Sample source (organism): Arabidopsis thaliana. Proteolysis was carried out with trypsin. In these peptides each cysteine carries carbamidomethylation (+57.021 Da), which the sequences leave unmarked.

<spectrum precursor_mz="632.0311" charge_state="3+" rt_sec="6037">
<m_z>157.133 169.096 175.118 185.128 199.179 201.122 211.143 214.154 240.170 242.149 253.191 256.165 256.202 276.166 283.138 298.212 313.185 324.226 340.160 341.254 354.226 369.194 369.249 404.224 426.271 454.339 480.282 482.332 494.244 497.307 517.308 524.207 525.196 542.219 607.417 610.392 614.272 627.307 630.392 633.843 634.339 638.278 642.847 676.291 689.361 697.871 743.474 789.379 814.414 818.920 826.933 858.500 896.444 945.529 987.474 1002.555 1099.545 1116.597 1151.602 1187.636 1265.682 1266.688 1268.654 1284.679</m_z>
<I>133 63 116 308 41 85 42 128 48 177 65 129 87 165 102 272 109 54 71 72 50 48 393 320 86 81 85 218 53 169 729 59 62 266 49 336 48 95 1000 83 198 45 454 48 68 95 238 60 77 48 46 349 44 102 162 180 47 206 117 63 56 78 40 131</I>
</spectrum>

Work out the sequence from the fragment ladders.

With m/z 632.0311 and charge 3+, the precursor has a neutral mass of 1893.071 Da.

From the C-terminus, the y series, with water plus one proton (19.018) as its origin:
y1 175.118: +156.100 = R
y2 276.166: +101.048 = T
y3 404.224: +128.058 = Q
y4 517.308: +113.084 = L/I
y5 630.392: +113.084 = L/I
y6 743.474: +113.082 = L/I
y7 858.500: +115.026 = D
y8 945.529: +87.029 = S
y9 1002.555: +57.026 = G
y10 1116.597: +114.042 = N
y11 1187.636: +71.039 = A
y12 1284.679: +97.043 = P
Interval from the last y ion to the full peptide (MH+): 609.40 = an open gap

Reading from the N-terminal end, the b series starts at a proton (1.007):
b2 185.128: +184.121 = perhaps A + L/I (order unknown)
b3 298.212: +113.084 = L/I
b4 369.249: +71.037 = A
b5 482.332: +113.083 = L/I
b6 610.392: +128.060 = Q
b 1151.602: +541.210 = an open gap

The steps fix (184.121 Da)LALQPANGSDLLLQTR, where a mass stands for residues that they leave open. I and L are not distinguished.

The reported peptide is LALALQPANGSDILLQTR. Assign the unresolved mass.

184.121: LA, 184.121 by calculation
The whole peptide comes to 1893.068 Da, against 1893.071 measured.

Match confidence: 99%
Annotation:
m/z 630.392: y5
m/z 517.308: y4
m/z 642.847: y12++
m/z 369.249: b4
m/z 858.500: y7
m/z 610.392: b6
m/z 404.224: y3
m/z 185.128: b2
m/z 298.212: b3
m/z 542.219: int. PANGSD
m/z 743.474: y6
m/z 482.332: b5
m/z 1116.597: y10
m/z 634.339: y12-NH3++
m/z 1002.555: y9
m/z 242.149: int. LQ
m/z 276.166: y2
m/z 157.133: a2
m/z 1284.679: y12
m/z 256.165: int. ALA
m/z 214.154: int. LQ-CO
m/z 1151.602: b12
m/z 175.118: y1
m/z 313.185: int. ALQ
m/z 945.529: y8
m/z 283.138: int. PAN
m/z 697.871: y13-H2O++
m/z 426.271: int. LALQ
m/z 633.843: y12-H2O++
m/z 454.339: a5
m/z 341.254: a4
m/z 340.160: int. PANG
m/z 169.096: int. PA
m/z 1187.636: y11